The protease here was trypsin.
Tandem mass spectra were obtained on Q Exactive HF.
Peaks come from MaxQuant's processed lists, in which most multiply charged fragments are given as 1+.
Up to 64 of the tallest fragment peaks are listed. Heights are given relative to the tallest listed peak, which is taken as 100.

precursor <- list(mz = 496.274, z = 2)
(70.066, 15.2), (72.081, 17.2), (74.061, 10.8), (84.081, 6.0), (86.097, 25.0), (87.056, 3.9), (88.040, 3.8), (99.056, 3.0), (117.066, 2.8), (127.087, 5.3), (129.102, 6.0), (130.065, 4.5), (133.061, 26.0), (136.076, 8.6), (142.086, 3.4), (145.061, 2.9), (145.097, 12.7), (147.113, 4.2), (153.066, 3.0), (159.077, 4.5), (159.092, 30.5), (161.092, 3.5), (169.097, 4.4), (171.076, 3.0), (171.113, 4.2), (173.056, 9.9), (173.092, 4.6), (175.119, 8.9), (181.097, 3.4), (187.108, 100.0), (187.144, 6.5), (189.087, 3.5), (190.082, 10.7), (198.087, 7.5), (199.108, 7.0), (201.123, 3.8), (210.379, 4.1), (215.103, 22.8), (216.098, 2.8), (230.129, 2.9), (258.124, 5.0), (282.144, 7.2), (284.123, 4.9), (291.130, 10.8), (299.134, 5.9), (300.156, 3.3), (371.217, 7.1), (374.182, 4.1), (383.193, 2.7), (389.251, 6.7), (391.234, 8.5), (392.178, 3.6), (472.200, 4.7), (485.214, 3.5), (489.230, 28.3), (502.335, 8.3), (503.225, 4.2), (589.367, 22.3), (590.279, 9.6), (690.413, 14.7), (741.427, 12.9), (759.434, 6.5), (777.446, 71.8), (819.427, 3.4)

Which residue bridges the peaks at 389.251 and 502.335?
The distance between the peaks is 113.084, which fits the residue mass of leucine or isoleucine (L/I), 113.084.

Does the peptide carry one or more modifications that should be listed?
No, none to report.

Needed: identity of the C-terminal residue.
Arginine (R).

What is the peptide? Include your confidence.
DVSTSITLR
Reliability: confident, 99%

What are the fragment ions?
a2 187.108
y7 777.446
imm. L/I 86.097
b2 215.103
y5 589.367
imm. V 72.081
y6 690.413
imm. T 74.061
y1 175.119
y4 502.335
y3 389.251
y7-H2O 759.434
b3-H2O 284.123
b5-H2O 472.200
a1 88.040
int. SI 201.123
int. ST-CO 161.092
int. ST 189.087
int. ST-H2O 171.076

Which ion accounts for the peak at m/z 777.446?
The ion observed at m/z 777.446 is y7. It represents the last 7 residues (STSITLR), charge 1+.

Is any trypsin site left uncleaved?
Zero.

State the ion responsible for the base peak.
The peak at m/z 187.108 is a2: the first 2 residues (DV), charge 1+, minus CO.